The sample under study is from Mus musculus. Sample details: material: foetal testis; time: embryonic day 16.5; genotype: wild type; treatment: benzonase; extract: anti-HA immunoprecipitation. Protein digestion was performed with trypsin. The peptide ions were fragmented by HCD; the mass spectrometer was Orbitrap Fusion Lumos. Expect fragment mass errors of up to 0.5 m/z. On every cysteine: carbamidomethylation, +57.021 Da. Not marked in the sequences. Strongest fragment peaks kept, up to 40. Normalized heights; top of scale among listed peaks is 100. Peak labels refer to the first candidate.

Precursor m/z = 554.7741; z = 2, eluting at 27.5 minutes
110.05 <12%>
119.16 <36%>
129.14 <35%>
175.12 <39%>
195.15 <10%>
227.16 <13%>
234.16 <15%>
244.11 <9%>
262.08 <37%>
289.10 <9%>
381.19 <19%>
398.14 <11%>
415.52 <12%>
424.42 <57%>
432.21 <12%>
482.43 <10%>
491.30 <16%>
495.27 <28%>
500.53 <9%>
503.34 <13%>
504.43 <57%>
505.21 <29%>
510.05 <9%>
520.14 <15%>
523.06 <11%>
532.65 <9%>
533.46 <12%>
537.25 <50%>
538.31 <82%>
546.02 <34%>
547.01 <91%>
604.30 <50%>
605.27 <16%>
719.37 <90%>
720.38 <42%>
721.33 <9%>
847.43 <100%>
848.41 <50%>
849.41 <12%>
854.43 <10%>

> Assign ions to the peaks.
m/z 175.12: y_1
m/z 234.16: a_2
m/z 244.11: b_2-H2O
m/z 262.08: b_2
m/z 424.42: y_8 2+
m/z 432.21: y_4
m/z 495.27: y_9-H2O 2+
m/z 503.34: y_5
m/z 504.43: y_9 2+
m/z 505.21: b_4
m/z 546.02: p-H2O 2+
m/z 604.30: y_6
m/z 605.27: y_6 13C
m/z 719.37: y_7
m/z 720.38: y_7 13C
m/z 847.43: y_8
m/z 848.41: y_8 13C

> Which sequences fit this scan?
* TCKDTATGVR: 0.99

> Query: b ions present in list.
b2 and b4.

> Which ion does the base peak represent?
What appears at m/z 847.43 is y_8, namely the last 8 residues (KDTATGVR), charge 1+.

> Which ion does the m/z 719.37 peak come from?
m/z 719.37 represents y_7, namely the last 7 residues (DTATGVR), charge 1+.

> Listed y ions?
y1, y4, y5, y6, y7, y8 and y9.